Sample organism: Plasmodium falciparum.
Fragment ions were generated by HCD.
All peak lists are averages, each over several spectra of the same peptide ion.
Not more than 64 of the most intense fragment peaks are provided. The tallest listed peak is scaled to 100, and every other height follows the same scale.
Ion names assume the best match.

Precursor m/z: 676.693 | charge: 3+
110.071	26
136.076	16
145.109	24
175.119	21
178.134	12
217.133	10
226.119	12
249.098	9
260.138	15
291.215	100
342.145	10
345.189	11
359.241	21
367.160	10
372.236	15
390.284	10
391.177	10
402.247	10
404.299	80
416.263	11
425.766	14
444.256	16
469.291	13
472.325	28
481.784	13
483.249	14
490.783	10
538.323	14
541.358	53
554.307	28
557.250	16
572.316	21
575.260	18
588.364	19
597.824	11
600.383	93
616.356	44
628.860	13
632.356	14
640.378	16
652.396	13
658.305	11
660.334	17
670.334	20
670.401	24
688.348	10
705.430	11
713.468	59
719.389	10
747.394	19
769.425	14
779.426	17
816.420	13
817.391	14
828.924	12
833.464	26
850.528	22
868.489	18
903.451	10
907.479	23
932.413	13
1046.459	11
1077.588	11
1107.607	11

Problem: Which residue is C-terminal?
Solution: Arginine, R.

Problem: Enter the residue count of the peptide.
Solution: Its length is 16 residues.

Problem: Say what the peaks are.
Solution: 175.119 y1, 359.241 y3, 472.325 y4, 600.383 y5, 713.468 y6, 850.528 y7, 425.766 y7 2+, 1107.607 y9, 554.307 y9 2+, 597.824 y10 2+, 828.924 y14 2+, 372.236 b2, 469.291 b3, 616.356 b4, 747.394 b5, 658.305 b10 2+, 816.420 b6-H2O, 903.451 b7-H2O, 588.364 a4, 110.071 H immonium, 145.109 cleaved tag

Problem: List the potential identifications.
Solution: [+144.1021]-INPFMSSPC[+57.0215]HIQIIAR (almost certain)

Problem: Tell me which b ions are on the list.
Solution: b2, b3, b4, b5 and b10.

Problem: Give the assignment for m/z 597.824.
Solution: The peak at m/z 597.824 is y10 2+: the last 10 residues (SPCHIQIIAR), charge 2+.